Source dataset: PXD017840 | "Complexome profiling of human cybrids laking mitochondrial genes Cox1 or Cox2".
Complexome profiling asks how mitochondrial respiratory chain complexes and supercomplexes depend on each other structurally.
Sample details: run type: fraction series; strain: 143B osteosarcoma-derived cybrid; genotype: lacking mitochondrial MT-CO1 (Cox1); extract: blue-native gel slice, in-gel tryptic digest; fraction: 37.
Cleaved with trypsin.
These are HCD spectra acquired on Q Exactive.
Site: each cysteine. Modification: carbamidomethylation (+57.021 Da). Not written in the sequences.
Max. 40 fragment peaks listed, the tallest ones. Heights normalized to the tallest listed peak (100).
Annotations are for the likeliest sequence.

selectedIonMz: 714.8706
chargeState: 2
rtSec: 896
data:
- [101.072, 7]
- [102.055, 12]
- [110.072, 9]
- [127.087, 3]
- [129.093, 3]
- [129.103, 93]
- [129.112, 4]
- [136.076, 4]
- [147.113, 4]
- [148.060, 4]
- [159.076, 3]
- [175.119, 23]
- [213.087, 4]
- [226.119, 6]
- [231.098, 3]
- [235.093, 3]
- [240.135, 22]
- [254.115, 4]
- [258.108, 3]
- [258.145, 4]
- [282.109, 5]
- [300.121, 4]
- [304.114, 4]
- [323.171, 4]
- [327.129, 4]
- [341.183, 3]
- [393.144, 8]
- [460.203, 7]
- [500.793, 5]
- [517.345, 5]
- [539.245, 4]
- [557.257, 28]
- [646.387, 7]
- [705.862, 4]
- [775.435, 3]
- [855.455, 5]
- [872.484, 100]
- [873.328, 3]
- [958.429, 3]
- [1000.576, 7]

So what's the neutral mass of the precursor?
Subtract 1.00728 from the m/z and multiply the result by 2: 1427.727 Da.

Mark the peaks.
175.119	y1 +R
517.345	y4 +TLK
646.387	y5 +E
775.435	y6 +E
872.484	y7 +P
1000.576	y8 +K
500.793	y8(2+)
300.121	b3 +(-17.03)-QST
557.257	b5 +EK
855.455	y7-NH3
282.109	b3-H2O
539.245	b5-H2O
705.862	parent-H2O(2+)
213.087	int(TE-H2O)
231.098	int(TE)
240.135	int(EK-H2O)
258.145	int(EK)
101.072	imm. Q
102.055	imm. E
129.112	imm. R

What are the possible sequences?
(-17.03)-QSTEKPEETLKR
Match confidence: 0.99
Not ruled out: none close

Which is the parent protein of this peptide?
A-kinase anchor protein 12 (AKAP12, Q02952), residues 234 to 245.

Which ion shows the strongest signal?
m/z: 872.484 | Ion: y7 | Description: the last 7 residues (PEETLKR), charge 1+

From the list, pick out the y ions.
y1, y4, y5, y6, y7 and y8.

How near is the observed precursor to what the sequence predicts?
Error in ppm: +0.7 (calculated m/z 714.8701).